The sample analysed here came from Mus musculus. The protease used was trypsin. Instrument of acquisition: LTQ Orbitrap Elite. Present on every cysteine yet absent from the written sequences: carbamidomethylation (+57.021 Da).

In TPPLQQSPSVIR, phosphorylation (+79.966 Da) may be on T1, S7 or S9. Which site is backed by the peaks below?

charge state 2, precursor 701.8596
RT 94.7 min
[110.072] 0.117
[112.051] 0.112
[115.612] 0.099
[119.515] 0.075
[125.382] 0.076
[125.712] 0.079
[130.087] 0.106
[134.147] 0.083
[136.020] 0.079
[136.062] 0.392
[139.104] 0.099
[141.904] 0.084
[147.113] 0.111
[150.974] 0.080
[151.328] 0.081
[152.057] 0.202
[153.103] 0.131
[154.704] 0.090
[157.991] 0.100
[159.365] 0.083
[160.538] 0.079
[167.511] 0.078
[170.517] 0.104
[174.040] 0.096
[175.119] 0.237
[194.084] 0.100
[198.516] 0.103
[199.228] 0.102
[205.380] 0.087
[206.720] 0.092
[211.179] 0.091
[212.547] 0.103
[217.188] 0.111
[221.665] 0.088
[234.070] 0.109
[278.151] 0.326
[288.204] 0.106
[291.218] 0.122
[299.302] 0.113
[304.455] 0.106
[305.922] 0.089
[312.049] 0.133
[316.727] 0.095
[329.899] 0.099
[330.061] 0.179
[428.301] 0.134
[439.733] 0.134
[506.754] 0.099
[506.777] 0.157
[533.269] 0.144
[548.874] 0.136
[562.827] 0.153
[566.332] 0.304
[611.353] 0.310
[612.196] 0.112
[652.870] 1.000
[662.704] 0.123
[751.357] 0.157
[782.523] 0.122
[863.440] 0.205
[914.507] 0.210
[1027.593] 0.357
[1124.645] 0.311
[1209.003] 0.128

Modified at T1: T(+79.97)PPLQQSPSVIR. Localization to T1 is in line with y11++ at 611.353, y9 at 1027.593 and y10 at 1124.645; localization to S7 is not. A modification at T1 accounts for y11++ at 611.353, y9 at 1027.593 and y10 at 1124.645, whereas one at S9 does not.

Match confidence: 99%
Peak annotations: 175.119 [y1]; 278.151 [b3-H3PO4]; 288.204 [y2]; 562.827 [y10++]; 611.353 [y11++]; 652.870 [precursor-H3PO4++]; 914.507 [y8]; 1027.593 [y9]; 1124.645 [y10]